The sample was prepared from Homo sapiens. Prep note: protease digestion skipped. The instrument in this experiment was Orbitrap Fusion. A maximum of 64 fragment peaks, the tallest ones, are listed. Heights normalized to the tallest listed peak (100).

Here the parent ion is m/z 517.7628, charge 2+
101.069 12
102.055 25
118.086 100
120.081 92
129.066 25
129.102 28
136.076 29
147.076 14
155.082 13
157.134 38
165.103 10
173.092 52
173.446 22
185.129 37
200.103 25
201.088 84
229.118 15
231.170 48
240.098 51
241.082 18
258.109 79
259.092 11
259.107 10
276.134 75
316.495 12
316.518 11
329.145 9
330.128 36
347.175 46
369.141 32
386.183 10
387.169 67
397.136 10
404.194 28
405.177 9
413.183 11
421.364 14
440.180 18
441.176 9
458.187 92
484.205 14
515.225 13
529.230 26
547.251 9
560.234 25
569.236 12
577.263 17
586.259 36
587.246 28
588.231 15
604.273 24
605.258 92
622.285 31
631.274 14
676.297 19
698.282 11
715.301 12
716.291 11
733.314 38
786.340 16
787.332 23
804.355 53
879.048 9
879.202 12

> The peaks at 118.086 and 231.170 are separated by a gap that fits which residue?
A gap of 113.084 fits leucine or isoleucine (L/I), residue mass 113.084.

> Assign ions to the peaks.
118.09: y1
231.17: y2
201.09: b2
330.13: b3
458.19: b4
605.26: b5
733.31: b6
804.36: b7
440.18: b4-H2O
587.25: b5-H2O
588.23: b5-NH3
715.30: b6-H2O
716.29: b6-NH3
786.34: b7-H2O
787.33: b7-NH3
173.09: a2
577.26: a5
157.13: int. AL-CO
185.13: int. AL
200.10: int. QA
240.10: int. EQ-H2O
241.08: int. EE-H2O
258.11: int. EQ
259.09: int. EE
276.13: int. QF
387.17: int. EQF-H2O
404.19: int. QFQ
405.18: int. EQF
102.06: Imm-E
120.08: Imm-F

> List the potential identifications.
AEEQFQALV (very strong, 99%)